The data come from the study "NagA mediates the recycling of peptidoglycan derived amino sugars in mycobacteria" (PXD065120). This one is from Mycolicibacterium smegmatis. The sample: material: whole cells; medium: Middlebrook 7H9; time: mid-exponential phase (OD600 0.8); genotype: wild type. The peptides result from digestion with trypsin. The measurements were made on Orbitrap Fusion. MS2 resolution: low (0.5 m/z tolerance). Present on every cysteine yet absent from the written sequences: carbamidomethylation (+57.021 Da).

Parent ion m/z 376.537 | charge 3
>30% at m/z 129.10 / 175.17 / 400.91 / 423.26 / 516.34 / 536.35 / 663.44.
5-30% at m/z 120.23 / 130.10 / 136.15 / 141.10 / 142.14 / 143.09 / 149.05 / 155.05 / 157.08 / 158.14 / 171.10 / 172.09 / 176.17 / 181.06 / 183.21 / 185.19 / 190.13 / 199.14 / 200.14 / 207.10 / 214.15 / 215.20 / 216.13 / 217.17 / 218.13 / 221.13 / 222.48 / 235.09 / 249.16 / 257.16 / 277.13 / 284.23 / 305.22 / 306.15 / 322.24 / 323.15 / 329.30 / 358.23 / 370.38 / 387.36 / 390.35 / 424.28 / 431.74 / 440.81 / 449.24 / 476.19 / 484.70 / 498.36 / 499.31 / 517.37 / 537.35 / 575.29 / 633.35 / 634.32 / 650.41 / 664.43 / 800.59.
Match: AAANHFELVR
Estimated confidence: high, 99%
Elemental formula: C50H78N16O14
Calculated monoisotopic mass: 1126.5883 Da
Bond coverage: 7 of 9
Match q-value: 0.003
Observed mass: 1126.589 Da
Assigned peaks:
imm. F	120.23
b2	143.09
y1-NH3	158.14
y1	175.17
b3	214.15
y2-NH3	257.16
y3	387.36
y6²⁺	400.91
y4-H2O	498.36
y4	516.34
y4 M+1	517.37
y5	663.44
y5 M+1	664.43